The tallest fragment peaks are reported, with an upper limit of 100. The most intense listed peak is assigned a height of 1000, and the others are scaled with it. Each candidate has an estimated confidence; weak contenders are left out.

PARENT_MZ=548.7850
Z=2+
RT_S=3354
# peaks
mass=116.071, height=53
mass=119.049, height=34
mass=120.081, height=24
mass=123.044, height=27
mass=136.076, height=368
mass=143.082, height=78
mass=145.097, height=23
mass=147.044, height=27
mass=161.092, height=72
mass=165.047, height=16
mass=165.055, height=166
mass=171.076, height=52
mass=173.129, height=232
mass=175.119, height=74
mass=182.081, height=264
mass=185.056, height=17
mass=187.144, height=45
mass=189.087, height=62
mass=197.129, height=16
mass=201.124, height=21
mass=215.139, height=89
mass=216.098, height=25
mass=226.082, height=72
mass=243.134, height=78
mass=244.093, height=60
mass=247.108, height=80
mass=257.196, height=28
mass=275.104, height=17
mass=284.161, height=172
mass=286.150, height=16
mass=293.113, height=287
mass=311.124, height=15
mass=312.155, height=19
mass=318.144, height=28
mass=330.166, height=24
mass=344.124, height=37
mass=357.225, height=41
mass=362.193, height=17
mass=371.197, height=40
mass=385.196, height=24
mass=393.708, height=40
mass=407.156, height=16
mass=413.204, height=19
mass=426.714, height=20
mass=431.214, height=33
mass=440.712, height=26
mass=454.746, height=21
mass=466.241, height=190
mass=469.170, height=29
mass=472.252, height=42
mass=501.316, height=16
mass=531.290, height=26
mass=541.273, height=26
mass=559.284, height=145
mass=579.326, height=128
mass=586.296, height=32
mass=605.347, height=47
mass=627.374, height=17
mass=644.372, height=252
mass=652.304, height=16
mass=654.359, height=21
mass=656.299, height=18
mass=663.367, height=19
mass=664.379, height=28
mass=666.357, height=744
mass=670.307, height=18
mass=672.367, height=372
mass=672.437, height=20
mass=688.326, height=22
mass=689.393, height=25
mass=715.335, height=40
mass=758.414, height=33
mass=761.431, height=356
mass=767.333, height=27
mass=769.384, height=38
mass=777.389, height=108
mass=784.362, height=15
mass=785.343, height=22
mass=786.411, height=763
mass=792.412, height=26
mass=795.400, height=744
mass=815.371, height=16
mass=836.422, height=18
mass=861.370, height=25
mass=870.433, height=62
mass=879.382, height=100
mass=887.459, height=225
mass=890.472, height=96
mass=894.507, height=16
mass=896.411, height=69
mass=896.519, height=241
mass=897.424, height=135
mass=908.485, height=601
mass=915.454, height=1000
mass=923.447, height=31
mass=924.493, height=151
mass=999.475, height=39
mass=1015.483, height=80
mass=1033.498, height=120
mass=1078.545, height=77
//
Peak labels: 175.119 y1, 466.241 y3, 579.326 y4, 666.357 y5, 795.400 y6, 908.485 y7, 454.746 y7^2, 189.087 b2, 431.214 b4, 286.150 y2-NH3, 777.389 y6-H2O, 890.472 y7-H2O, 171.076 b2-H2O, 284.161 b3-H2O, 413.204 b4-H2O, 161.092 a2, 312.155 int. LES-H2O, 330.166 int. LES, 136.076 Imm-Y
Call: STLESIYQR, firm, 99%
Formula: C47H77N13O17; Theoretical neutral mass: 1095.5560 Da; Cleavages seen: 6 of 8; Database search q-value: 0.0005
Further peaks fit a co-eluting peptide: SIRDSLNEY (2+, m/z 548.77): 182.081 y1, 201.124 b2, 311.124 y2, 357.225 b3, 472.252 b4, 559.284 b5, 672.367 b6, 786.411 b7, 896.411 y7, 915.454 b8

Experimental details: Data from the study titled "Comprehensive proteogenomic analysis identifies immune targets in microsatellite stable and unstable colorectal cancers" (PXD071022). Material from Homo sapiens was analysed. Sample conditions: material: primary tumor tissue (colon); clinical group: colorectal adenocarcinoma; extract: HLA class I peptides (W6/32 immunoprecipitation). The peptides went into the measurement without being digested by a protease. Spectra from Orbitrap Ascend.